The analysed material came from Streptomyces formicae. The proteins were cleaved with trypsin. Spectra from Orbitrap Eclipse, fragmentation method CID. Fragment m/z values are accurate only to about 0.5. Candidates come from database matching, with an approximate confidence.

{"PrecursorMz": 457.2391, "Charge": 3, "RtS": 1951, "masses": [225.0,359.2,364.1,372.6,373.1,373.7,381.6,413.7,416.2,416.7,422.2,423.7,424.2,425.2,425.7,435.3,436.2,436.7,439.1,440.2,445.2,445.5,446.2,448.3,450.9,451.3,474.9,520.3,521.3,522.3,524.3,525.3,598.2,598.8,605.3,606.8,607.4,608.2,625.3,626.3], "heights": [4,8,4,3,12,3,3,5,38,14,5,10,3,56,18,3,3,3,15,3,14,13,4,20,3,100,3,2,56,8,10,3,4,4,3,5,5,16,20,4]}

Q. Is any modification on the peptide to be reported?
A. Yes. What should be reported: a TMTpro tag on the N-terminus.

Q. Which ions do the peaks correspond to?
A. 451.3 -> prec-H2O³⁺, 425.2 -> y7²⁺, 521.3 -> b2, 416.2 -> y7-H2O²⁺, 625.3 -> y5, 608.2 -> b3, 524.3 -> y4, 423.7 -> b5²⁺, 522.3 -> b2 13C, 626.3 -> y5 13C, 525.3 -> y4 13C

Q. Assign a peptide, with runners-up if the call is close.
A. (+304.21)-TDSHTSYVR
Estimated probability: 0.99
Alternative assignments: -

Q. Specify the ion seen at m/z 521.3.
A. At m/z 521.3: b2, corresponding to the first 2 residues (TD), charge 1+.

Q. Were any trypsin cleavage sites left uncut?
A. Zero.

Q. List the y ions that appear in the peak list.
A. y4, y5 and y7.

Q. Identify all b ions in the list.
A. b2, b3 and b5.